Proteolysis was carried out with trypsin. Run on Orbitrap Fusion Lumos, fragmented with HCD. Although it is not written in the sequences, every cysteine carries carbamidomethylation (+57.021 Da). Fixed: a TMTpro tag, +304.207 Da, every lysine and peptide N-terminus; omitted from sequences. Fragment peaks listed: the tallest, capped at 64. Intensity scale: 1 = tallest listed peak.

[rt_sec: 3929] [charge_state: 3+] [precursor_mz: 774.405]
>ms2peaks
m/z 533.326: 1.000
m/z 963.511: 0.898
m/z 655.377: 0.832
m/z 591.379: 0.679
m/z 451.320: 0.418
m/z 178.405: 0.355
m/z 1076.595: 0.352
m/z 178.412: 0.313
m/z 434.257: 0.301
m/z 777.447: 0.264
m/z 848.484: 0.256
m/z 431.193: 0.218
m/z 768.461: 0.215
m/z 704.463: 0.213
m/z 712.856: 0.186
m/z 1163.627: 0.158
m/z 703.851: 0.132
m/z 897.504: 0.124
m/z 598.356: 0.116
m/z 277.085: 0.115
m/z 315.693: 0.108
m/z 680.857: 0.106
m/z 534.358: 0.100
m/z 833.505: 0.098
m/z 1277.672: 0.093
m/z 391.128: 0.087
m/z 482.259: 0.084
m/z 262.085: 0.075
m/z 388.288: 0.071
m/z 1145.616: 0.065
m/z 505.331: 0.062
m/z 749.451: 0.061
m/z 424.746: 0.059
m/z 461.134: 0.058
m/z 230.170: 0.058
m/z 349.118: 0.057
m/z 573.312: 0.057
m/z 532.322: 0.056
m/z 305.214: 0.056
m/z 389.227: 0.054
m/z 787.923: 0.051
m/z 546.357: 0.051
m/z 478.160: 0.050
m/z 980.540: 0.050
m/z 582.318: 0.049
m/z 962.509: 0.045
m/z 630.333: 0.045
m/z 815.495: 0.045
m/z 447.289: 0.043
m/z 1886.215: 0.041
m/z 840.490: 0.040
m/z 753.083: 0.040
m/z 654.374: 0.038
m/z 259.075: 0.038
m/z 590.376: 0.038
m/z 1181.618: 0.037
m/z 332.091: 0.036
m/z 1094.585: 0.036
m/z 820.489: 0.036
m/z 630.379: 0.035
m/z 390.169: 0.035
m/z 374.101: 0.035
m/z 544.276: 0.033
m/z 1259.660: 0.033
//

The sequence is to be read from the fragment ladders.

Taking the precursor at m/z 774.405 with its charge of 3+, we get a neutral mass of 2320.193 Da.

The y series goes from the C-terminus, and its starting value is water plus a proton (19.018):
y1 451.320: +432.302 = K(+304.21)
y2 598.356: +147.036 = M(+15.99)
y3 655.377: +57.021 = G
y4 768.461: +113.084 = L/I
y5 897.504: +129.043 = E
The gap from the last y ion to the whole peptide (MH+) is 1423.70, which corresponds to residues not identified by this step

b series, N-terminal end first, starting from the mass of a proton (1.007):
b1 434.257: +433.250 = E with the terminal +304.21
b2 533.326: +99.069 = V
b3 630.379: +97.053 = P
b4 777.447: +147.068 = F
b5 848.484: +71.037 = A
b6 963.511: +115.027 = D
b7 1076.595: +113.084 = L/I
b8 1163.627: +87.032 = S
b9 1277.672: +114.045 = N

Given the precursor mass, the b ion at 1277.672 and the y ion at 897.504 break bonds that are 147.03 apart: M(+15.99)

This spectrum was matched to EVPFADLSNM[+15.9949]EIGM[+15.9949]K, which has a computed mass of 2320.194 Da. The masses do not tell L from I, so that choice is not read from the ladders.

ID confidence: almost certain, 99%
Peaks accounted for:
internal M[+15.9949]E-H2O: 259.08
internal NM[+15.9949]: 262.09
internal M[+15.9949]E: 277.09
cleaved tag: 305.21
internal SNM[+15.9949]: 349.12
internal M[+15.9949]EI: 390.17
internal NM[+15.9949]E: 391.13
internal PFAD: 431.19
b1: 434.26
y1: 451.32
internal SNM[+15.9949]E: 478.16
a2: 505.33
b2: 533.33
y2-CH4SO: 534.36
internal PFADL: 544.28
y3-CH4SO: 591.38
y2: 598.36
b3: 630.38
y3: 655.38
y4-CH4SO: 704.46
a4: 749.45
y4: 768.46
b4: 777.45
a5: 820.49
y5-CH4SO: 833.51
b5: 848.48
y5: 897.50
b6: 963.51
y6-CH4SO: 980.54
b7: 1076.60
y7-CH4SO: 1094.59
b8-H2O: 1145.62
b8: 1163.63
y8-CH4SO: 1181.62
b9-H2O: 1259.66
b9: 1277.67